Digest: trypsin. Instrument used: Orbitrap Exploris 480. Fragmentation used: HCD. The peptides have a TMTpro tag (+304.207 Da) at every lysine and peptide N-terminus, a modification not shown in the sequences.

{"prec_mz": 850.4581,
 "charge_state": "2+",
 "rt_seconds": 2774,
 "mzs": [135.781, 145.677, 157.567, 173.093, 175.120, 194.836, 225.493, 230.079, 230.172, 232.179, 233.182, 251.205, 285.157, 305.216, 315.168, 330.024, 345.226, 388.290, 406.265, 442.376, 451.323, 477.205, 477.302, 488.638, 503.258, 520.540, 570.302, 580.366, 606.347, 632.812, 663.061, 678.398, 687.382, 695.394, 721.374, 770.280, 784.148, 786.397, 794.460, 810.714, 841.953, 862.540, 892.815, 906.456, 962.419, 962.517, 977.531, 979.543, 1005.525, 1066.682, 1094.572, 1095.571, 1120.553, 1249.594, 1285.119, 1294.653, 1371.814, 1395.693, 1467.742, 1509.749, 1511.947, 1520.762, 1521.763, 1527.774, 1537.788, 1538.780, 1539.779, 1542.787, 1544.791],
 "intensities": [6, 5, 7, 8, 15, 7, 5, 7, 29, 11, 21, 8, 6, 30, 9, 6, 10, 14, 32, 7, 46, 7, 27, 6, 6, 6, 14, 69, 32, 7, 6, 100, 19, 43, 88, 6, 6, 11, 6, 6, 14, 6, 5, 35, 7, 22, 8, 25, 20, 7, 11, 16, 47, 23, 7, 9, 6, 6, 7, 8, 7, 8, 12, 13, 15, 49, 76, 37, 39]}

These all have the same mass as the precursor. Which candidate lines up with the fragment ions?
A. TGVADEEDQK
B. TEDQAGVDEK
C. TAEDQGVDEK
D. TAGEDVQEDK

The answer is TAEDQGVDEK, option C. Matched fragment ions of the b and y series: 4 for A, 10 for B, 15 for C and 7 for D.

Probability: 99%
Matched peaks: y1 451.323, y2 580.366, y3 695.394, y4 794.460, y6 979.543, y7 1094.572, y9 1294.653, b1 406.265, b2 477.302, b3 606.347, b4 721.374, b6 906.456, b7 1005.525, b8 1120.553, b9 1249.594, y6-NH3 962.517, a7 977.531, precursor-NH3^2 841.953, int. QGV 285.157, tag ion 305.216